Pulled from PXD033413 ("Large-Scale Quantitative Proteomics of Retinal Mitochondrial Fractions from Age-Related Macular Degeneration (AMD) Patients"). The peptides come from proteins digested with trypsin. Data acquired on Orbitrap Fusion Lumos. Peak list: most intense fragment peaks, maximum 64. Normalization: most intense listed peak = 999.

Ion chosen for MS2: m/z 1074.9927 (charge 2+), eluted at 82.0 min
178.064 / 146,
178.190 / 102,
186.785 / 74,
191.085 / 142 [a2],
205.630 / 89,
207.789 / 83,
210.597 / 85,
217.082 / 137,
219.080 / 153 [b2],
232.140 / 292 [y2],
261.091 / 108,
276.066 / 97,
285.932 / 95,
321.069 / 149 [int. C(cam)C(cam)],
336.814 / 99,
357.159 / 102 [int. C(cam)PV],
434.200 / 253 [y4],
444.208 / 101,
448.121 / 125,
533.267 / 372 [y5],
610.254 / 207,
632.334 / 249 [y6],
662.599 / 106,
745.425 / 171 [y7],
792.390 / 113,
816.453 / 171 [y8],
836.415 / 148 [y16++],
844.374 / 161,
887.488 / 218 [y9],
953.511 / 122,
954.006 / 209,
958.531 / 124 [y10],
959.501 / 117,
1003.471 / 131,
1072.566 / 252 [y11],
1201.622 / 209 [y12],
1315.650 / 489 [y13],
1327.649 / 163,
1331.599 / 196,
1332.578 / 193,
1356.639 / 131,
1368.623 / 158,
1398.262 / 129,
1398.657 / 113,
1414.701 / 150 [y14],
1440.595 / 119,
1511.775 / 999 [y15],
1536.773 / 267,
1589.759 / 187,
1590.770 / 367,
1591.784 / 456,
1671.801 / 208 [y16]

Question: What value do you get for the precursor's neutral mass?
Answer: The calculation (m/z − 1.00728) × 2 returns 2147.971 Da.

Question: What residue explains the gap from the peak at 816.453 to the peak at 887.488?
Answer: Taking the difference yields 71.035, in agreement with alanine (A), residue mass 71.037.

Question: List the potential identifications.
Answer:
1. SMVC(cam)C(cam)PVNENAAALVVSDGR (secure, 99%)

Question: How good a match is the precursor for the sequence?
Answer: The calculated value is m/z 1074.9954, and the resulting error is -2.5 ppm.